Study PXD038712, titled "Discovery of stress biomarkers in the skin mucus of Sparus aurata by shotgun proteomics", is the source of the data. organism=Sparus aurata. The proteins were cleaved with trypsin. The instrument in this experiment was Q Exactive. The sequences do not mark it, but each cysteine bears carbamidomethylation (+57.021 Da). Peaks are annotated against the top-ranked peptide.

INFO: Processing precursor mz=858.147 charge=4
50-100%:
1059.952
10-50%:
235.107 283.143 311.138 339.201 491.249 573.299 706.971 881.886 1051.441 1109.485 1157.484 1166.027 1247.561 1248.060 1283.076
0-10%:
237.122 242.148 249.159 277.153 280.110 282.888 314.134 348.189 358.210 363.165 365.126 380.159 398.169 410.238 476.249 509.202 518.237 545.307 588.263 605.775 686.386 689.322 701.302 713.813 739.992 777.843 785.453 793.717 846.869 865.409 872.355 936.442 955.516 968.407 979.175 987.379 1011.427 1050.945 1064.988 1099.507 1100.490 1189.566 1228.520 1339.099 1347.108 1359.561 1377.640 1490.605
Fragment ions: 491.249 -> y(3), 605.775 -> y(9)++, 713.813 -> y(11)++, 777.843 -> y(12)++, 881.886 -> y(14)++, 588.263 -> y(14)+++, 1011.427 -> y(17)++, 1059.952 -> y(18)++, 706.971 -> y(18)+++, 1109.485 -> y(19)++, 739.992 -> y(19)+++, 1166.027 -> y(20)++, 1247.561 -> y(21)++, 1283.076 -> y(22)++, 1347.108 -> y(23)++, 311.138 -> b(2), 398.169 -> b(3), 865.409 -> b(7), 936.442 -> b(8), 1099.507 -> b(9), 1050.945 -> y(18)-H2O++, 1051.441 -> y(18)-NH3++, 1100.490 -> y(19)-H2O++, 380.159 -> b(3)-H2O, 509.202 -> b(4)-H2O, 283.143 -> a(2), 235.107 -> int FS, 242.148 -> int LQ, 249.159 -> int YI-CO, 277.153 -> int YI, 314.134 -> int SEP, 339.201 -> int PLQ, 348.189 -> int AYI, 363.165 -> int QAY, 410.238 -> int PLQA, 476.249 -> int LQAY, 573.299 -> int PLQAY, 686.386 -> int PLQAYI, 1248.060 -> y(21)++ iso1
Putative IDs:
* YFSEPLQAYIVPSGDAHQSEYIAPCDCRR (99%)
Modifications: only the fixed ones; Molecular formula: C150H221N41O48S2; Calculated mass: 3428.5554 Da; Bond coverage: 14 of 28; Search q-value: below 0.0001; From protein: Xaa-Pro aminopeptidase 1 (XPNPEP1, A0A671WIK1); Protein's organism: Sparus aurata; Stretches of unproven order: Y1-F2, E4-L6, S13-D15, A16-H17, S19-E20, Y21-D26, C27-R29